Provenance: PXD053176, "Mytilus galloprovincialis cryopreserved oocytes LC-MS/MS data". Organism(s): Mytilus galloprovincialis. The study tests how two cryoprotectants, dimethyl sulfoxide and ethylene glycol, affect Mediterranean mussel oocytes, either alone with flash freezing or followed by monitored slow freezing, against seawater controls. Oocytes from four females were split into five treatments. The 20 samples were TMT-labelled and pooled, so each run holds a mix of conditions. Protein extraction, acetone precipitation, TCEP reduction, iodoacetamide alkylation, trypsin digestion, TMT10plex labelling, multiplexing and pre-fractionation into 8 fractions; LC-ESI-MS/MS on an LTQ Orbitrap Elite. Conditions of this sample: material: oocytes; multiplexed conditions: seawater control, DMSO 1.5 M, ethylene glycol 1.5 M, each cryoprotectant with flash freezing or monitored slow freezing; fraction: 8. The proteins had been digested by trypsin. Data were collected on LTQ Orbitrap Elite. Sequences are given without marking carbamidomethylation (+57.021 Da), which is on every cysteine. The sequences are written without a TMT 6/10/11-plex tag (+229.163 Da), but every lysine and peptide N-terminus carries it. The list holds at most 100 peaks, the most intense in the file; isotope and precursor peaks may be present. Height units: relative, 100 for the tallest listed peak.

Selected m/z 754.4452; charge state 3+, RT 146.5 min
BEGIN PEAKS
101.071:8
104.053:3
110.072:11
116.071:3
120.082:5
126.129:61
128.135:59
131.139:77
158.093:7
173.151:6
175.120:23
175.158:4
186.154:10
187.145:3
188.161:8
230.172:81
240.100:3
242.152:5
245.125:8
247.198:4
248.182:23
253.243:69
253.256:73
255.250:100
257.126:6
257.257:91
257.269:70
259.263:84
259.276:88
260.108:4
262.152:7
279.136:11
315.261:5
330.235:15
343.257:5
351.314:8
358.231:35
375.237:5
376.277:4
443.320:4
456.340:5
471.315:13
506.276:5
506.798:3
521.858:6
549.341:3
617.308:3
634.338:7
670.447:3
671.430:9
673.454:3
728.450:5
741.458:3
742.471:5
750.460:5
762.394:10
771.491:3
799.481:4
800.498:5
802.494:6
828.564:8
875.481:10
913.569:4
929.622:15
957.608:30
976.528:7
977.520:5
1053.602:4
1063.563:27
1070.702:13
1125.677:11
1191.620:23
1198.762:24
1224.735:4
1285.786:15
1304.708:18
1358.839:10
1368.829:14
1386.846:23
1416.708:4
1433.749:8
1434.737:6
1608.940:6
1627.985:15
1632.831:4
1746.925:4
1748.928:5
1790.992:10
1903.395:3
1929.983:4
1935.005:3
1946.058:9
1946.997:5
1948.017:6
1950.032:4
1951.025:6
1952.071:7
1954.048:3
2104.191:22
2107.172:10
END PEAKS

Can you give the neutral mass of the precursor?
It is 2260.314 Da, since (m/z − 1.00728) × 3 gives that value.

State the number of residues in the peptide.
Its length is 15 residues.

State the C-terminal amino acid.
That is arginine (R).

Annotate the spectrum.
175.120 [y1], 262.152 [y2], 375.237 [y3], 506.276 [y4], 634.338 [y5], 762.394 [y6], 875.481 [y7], 976.528 [y8], 1063.563 [y9], 1191.620 [y10], 1304.708 [y11], 1433.749 [y12], 1790.992 [y13], 358.231 [b1], 471.315 [b2], 828.564 [b3], 957.608 [b4], 1070.702 [b5], 1198.762 [b6], 1285.786 [b7], 1386.846 [b8], 750.460 [b9++], 1627.985 [b10], 158.093 [y1-NH3], 245.125 [y2-NH3], 617.308 [y5-NH3], 1416.708 [y12-NH3], 1368.829 [b8-H2O], 741.458 [b9-H2O++], 330.235 [a1], 443.320 [a2], 929.622 [a4], 1358.839 [a8], 728.450 [internal KEIQ], 101.071 [imm(Q)], 104.053 [imm(M)], 230.172 [whole tag], 126.129 [reporter ion], 128.135 [reporter ion], 131.139 [reporter ion]

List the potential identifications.
QIKEIQSTLQQMISR
Certainty: secure, 99%

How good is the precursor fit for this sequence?
Referenced to the computed m/z of 754.4399, the error is +7.0 ppm.

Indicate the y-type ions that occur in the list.
y1, y2, y3, y4, y5, y6, y7, y8, y9, y10, y11, y12 and y13.